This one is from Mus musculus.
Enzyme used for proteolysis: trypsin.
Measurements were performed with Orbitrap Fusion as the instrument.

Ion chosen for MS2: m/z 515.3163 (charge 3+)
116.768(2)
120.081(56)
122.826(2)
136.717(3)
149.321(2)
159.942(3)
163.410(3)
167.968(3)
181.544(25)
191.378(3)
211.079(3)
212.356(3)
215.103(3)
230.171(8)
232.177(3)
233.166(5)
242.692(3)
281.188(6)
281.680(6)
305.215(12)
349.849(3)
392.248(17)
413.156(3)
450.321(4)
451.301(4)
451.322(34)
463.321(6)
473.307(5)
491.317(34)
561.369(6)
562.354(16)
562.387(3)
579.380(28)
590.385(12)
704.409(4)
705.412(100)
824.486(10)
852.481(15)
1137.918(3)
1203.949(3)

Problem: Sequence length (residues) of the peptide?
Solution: 8 residues long.

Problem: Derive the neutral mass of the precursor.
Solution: 1542.927 Da, calculated as (m/z − 1.00728) × 3.

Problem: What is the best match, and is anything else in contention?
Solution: (+304.21)-SVVDFIQK(+304.21) (0.99)

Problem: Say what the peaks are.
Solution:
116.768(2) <?>
120.081(56) <imm F>
122.826(2) <?>
136.717(3) <?>
149.321(2) <?>
159.942(3) <?>
163.410(3) <?>
167.968(3) <?>
181.544(25) <?>
191.378(3) <?>
211.079(3) <?>
212.356(3) <?>
215.103(3) <VD internal>
230.171(8) <?>
232.177(3) <?>
233.166(5) <?>
242.692(3) <?>
281.188(6) <?>
281.680(6) <y2-17^2+>
305.215(12) <whole tag>
349.849(3) <?>
392.248(17) <b1>
413.156(3) <?>
450.321(4) <?>
451.301(4) <?>
451.322(34) <y1>
463.321(6) <a2>
473.307(5) <b2-18>
491.317(34) <b2>
561.369(6) <y2-18>
562.354(16) <y2-17>
562.387(3) <a3>
579.380(28) <y2>
590.385(12) <b3>
704.409(4) <?>
705.412(100) <b4>
824.486(10) <a5>
852.481(15) <b5>
1137.918(3) <?>
1203.949(3) <?>

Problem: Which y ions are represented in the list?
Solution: y1 and y2.

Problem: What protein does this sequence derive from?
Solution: Carboxypeptidase A4 (Cpa4, Q6P8K8), residues 289 to 296.

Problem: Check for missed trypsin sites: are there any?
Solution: None present.